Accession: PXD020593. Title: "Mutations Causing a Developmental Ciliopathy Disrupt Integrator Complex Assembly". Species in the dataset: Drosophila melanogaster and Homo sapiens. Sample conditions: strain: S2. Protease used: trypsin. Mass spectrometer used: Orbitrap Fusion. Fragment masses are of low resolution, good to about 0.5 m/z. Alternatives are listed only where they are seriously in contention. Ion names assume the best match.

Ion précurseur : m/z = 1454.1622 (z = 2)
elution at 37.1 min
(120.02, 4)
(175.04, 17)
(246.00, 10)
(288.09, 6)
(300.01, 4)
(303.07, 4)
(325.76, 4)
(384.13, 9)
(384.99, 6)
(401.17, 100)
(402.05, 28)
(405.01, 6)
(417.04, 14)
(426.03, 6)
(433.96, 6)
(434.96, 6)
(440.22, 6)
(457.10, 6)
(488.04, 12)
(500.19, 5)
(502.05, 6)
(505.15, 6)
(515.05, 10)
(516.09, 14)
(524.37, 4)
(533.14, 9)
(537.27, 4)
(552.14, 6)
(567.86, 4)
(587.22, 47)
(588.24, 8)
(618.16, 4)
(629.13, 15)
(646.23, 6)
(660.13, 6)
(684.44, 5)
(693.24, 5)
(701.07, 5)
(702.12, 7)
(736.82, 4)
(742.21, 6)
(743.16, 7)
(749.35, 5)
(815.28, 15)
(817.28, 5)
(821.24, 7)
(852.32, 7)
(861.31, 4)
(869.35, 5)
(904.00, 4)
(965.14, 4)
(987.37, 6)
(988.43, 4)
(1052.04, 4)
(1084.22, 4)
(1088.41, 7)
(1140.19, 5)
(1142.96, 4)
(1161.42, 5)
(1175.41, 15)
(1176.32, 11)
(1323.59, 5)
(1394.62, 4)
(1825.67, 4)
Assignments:
175.04 → y1
401.17 → y3
500.19 → y4
587.22 → y5
702.12 → y6
815.28 → y7
987.37 → y9
1088.41 → y10
1175.41 → y11
246.00 → b2
433.96 → b4
533.14 → b5
646.23 → b6
384.13 → y3-17
417.04 → b4-17
515.05 → b5-18
516.09 → b5-17
629.13 → b6-17
742.21 → b7-18
743.16 → b7-17
505.15 → a5
618.16 → a6
120.02 → immonium F
402.05 → y3 13C
588.24 → y5 13C
988.43 → y9 13C
1176.32 → y11 13C
Call: MNMGVLNC(+57.02)YVNFAAFSTGDLDSVPER (confidence 98%)
Mods: carbamidomethylation on C8
Chemical formula: C125H191N33O41S3
Error: +2.1 ppm
Explained intensity: 67%
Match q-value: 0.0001
Measured neutral mass: 2906.310 Da
Residues whose order the peaks leave open: M1-N2, M3-G4, N7-F15, G18-D19, P24-E25